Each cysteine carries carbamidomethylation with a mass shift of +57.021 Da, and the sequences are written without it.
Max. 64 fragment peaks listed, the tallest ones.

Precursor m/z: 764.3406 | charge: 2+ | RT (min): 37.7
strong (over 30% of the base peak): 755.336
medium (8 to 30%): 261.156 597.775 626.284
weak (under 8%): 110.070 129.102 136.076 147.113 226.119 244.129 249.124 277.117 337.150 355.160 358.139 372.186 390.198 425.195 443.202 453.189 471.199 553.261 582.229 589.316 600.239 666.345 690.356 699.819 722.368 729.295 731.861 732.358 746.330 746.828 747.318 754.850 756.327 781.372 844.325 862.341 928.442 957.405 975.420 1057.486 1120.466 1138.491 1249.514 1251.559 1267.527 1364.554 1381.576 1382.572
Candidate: EFGHEFDLYENK
How sure: almost certain
Modified residues: none | Calculated mass: 1526.6678 Da | Explained intensity: 87% | Backbone bonds with an ion: 11 of 11 | Neutral mass: 1526.667 Da
Assignments: {"147.113": "y1", "261.156": "y2", "390.198": "y3", "553.261": "y4", "666.345": "y5", "781.372": "y6", "928.442": "y7", "1057.486": "y8", "597.775": "y9++", "1251.559": "y10", "626.284": "y10++", "699.819": "y11++", "277.117": "b2", "471.199": "b4", "600.239": "b5", "862.341": "b7", "975.420": "b8", "1138.491": "b9", "1267.527": "b10", "1381.576": "b11", "129.102": "y1-H2O", "244.129": "y2-NH3", "372.186": "y3-H2O", "453.189": "b4-H2O", "582.229": "b5-H2O", "729.295": "b6-H2O", "844.325": "b7-H2O", "957.405": "b8-H2O", "1120.466": "b9-H2O", "1249.514": "b10-H2O", "1364.554": "b11-NH3", "249.124": "a2", "443.202": "a4", "755.336": "p-H2O++", "110.070": "imm. H", "136.076": "imm. Y", "1382.572": "b11 M+1"}

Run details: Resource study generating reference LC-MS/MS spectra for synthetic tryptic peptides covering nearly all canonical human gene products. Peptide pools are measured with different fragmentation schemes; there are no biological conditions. Recorded for this sample: run type: standard. The data were collected using HCD fragmentation. Source: synthetic peptides.